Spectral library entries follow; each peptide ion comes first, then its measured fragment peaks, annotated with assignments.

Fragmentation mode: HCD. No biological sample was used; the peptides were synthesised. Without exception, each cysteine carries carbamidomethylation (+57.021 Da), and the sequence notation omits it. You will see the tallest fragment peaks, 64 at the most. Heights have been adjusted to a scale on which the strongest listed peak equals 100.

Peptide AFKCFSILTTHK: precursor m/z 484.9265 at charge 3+
'110.071': 46.0 (imm H)
'120.081': 87.6 (imm F)
'129.102': 100.0 (y1-H2O)
'130.086': 14.8 (y1-NH3)
'136.076': 17.3
'147.113': 28.8 (y1)
'156.076': 12.0
'157.097': 14.6
'159.091': 5.7
'171.112': 6.5
'173.128': 8.4
'175.119': 12.6
'183.113': 6.6
'185.092': 12.5
'187.143': 6.1
'191.117': 30.0 (a2)
'199.108': 9.8
'200.140': 9.4
'201.123': 45.6
'215.138': 6.0
'217.133': 11.0
'219.113': 6.5 (b2)
'226.155': 6.9
'227.103': 9.4
'239.114': 18.9
'244.165': 28.6
'266.161': 26.6 (y2-H2O)
'276.170': 7.6
'280.111': 10.3
'284.171': 40.1 (y2)
'308.106': 9.1
'313.658': 14.6
'317.127': 5.7
'322.151': 6.1 (int. TTH-H2O)
'334.664': 10.3
'339.202': 5.7
'340.161': 9.7 (int. TTH)
'357.176': 7.8
'370.718': 9.5
'377.127': 7.7 (int. CFS-H2O)
'385.219': 18.9 (y3)
'395.137': 12.3 (int. CFS)
'409.210': 6.1
'425.249': 7.3
'435.749': 38.2
'436.201': 7.9 (int. FKC)
'453.243': 6.9 (int. LTTH)
'471.256': 6.8
'505.224': 7.7
'507.237': 6.3 (b4)
'523.233': 7.7 (int. KCFS)
'556.346': 30.0
'576.329': 8.9
'581.339': 10.3 (y5-H2O)
'599.351': 42.2 (y5)
'609.324': 6.5 (y10-NH3^2)
'643.377': 14.7
'644.394': 20.5
'712.440': 8.4 (y6)
'740.427': 12.1
'741.318': 10.0
'773.437': 17.5
'778.377': 12.6
'870.489': 8.1
Match probability: 0.99

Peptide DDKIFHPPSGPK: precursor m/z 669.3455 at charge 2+
'110.071': 5.0 (imm H)
'120.081': 1.8 (imm F)
'129.102': 44.0 (y1-H2O)
'130.086': 2.5 (y1-NH3)
'147.113': 4.4 (y1)
'183.113': 3.9
'185.056': 1.8
'211.108': 1.9
'218.150': 2.6
'221.104': 2.7
'226.119': 5.6
'226.155': 2.2 (y2-H2O)
'228.134': 2.2
'230.077': 2.2
'235.119': 2.4 (int. HP)
'244.129': 3.4 (int. DK)
'244.165': 5.1 (y2)
'245.129': 1.6
'249.097': 2.6
'254.114': 1.5
'267.108': 3.4
'277.118': 1.7
'282.144': 2.3 (int. PPS)
'285.135': 4.7 (int. FH)
'301.187': 5.7 (y3)
'314.160': 2.6
'323.135': 7.3
'328.197': 1.6
'329.179': 2.4
'339.165': 4.6 (int. PPSG)
'341.145': 5.4 (b3-H2O)
'346.208': 1.9
'359.158': 4.9 (b3)
'370.208': 1.7 (y4-H2O)
'388.218': 4.7 (y4)
'398.217': 3.4 (int. IFH)
'436.220': 1.6 (int. PPSGP)
'444.245': 2.5 (a4)
'451.190': 1.4
'454.229': 21.4 (b4-H2O)
'457.247': 1.8
'467.262': 2.6 (y5-H2O)
'472.239': 12.0 (b4)
'475.252': 3.0
'485.271': 17.9 (y5)
'498.321': 1.5
'506.226': 2.4
'526.313': 1.7 (int. KIFH)
'554.319': 2.5 (y10^2)
'564.315': 13.3 (y6-H2O)
'582.324': 100.0 (y6)
'591.301': 1.7
'604.292': 3.4
'619.308': 2.5 (b5)
'641.339': 1.6
'701.374': 5.3 (y7-H2O)
'719.383': 9.1 (y7)
'728.371': 5.7 (a6)
'738.354': 1.8 (b6-H2O)
'741.372': 1.4
'751.359': 3.2
'756.366': 7.0 (b6)
'866.452': 11.0 (y8)
'979.536': 6.4 (y9)
Match probability: 0.99

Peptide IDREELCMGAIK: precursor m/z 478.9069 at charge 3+
'116.017': 4.3
'120.081': 27.9
'129.102': 33.6 (y1-H2O)
'130.086': 16.7 (y1-NH3)
'133.043': 29.5 (imm C(cam))
'147.113': 34.0 (y1)
'159.092': 6.0
'189.069': 4.7 (int. MG)
'191.118': 21.9
'216.080': 4.0
'219.113': 11.5
'258.159': 4.2
'260.106': 23.1 (int. MGA)
'260.196': 23.1 (y2)
'274.121': 4.1 (int. LC)
'286.152': 5.1 (int. RE)
'294.181': 5.1
'308.158': 8.9
'322.155': 8.0 (b5^2)
'331.234': 6.4 (y3)
'340.165': 6.6 (y6^2)
'345.195': 8.4
'349.100': 11.0 (int. CMG)
'355.695': 10.1
'364.700': 24.0
'373.189': 5.6 (int. MGAI)
'385.220': 4.7 (b3)
'387.211': 4.2
'388.255': 49.4 (y4)
'392.144': 3.8
'415.194': 3.9 (int. REE)
'420.136': 17.5 (int. CMGA)
'465.262': 5.0
'486.269': 5.7 (a4)
'502.223': 7.6
'514.263': 8.6 (b4)
'519.296': 49.9 (y5)
'530.219': 16.7 (int. DREE)
'549.794': 5.8
'558.300': 8.4
'603.801': 15.0 (y10^2)
'607.835': 5.1
'608.337': 5.4
'615.309': 23.0 (a5)
'625.295': 5.2 (b5-H2O)
'643.304': 100.0 (b5)
'652.310': 9.1 (y11-H2O^2)
'661.315': 63.9 (y11^2)
'679.326': 48.1 (y6)
'712.313': 4.4
'728.393': 10.6 (a6)
'738.377': 4.2 (b6-H2O)
'752.427': 4.4
'756.387': 41.4 (b6)
'792.413': 5.9 (y7)
'803.333': 7.2
'825.409': 7.9
'916.419': 11.0 (b7)
'929.521': 9.0
'991.392': 4.7
'1034.432': 3.9
'1062.432': 13.4
'1147.522': 4.7 (a10)
'1175.515': 7.4 (b10)
Match probability: 0.99